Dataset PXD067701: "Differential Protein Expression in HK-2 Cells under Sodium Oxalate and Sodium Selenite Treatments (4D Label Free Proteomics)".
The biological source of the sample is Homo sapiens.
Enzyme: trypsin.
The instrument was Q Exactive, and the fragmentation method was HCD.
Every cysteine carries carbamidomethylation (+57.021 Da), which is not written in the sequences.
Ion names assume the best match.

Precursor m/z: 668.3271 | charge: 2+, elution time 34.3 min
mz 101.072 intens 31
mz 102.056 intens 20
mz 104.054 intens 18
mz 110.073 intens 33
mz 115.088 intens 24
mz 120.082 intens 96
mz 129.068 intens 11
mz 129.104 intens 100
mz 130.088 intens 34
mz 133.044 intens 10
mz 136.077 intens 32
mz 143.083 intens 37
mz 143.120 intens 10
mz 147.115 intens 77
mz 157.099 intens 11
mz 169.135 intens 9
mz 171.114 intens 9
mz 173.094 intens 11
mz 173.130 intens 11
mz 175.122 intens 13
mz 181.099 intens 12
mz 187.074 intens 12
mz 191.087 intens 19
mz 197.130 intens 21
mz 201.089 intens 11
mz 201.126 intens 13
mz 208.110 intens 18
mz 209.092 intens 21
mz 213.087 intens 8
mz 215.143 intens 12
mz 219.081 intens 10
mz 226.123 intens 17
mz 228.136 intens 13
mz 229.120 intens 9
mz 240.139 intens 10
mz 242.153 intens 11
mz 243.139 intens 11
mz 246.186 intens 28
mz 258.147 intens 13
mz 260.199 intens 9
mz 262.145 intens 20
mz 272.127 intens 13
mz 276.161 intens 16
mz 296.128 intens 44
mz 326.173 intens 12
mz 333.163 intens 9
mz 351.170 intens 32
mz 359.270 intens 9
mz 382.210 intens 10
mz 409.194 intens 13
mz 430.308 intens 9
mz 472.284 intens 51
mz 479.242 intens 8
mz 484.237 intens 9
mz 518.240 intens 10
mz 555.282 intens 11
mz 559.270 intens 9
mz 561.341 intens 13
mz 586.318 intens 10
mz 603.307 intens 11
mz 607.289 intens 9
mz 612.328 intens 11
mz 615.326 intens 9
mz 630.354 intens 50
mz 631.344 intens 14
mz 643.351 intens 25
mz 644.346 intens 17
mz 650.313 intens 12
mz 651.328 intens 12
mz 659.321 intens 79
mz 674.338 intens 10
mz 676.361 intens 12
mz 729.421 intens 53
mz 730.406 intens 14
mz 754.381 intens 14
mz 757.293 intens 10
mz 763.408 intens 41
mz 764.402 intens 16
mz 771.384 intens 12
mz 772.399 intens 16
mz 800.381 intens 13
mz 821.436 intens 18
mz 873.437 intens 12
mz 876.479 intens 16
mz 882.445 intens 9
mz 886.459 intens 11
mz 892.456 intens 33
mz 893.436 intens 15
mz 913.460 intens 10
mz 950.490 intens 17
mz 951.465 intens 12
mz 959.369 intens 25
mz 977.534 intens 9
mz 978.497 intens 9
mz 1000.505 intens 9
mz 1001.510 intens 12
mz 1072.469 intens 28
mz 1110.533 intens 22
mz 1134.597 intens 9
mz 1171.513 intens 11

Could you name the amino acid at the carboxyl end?
Lysine (K)

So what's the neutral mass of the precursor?
With 1.00728 as the proton mass, (m/z − 1.00728) × 2 = 1334.640 Da.

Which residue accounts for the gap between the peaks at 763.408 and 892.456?
A gap of 129.048 fits glutamate (E), residue mass 129.043.

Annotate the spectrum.
101.07 (a1) | 102.06 (Imm-E) | 104.05 (Imm-M) | 129.10 (y1-H2O) | 130.09 (y1-NH3) | 147.12 (y1) | 208.11 (b2-H2O) | 209.09 (b2-NH3) | 226.12 (b2) | 246.19 (y2) | 296.13 (b3-NH3) | 359.27 (y3) | 382.21 (y7++) | 430.31 (y4) | 659.32 (precursor-H2O++) | 757.29 (b7-H2O) | 763.41 (y7) | 892.46 (y8) | 959.37 (b9-H2O) | 1072.47 (b10-H2O) | 1110.53 (y10)

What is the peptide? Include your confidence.
QPSMESDMALVK, 99%

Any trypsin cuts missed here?
None present.

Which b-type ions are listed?
b2.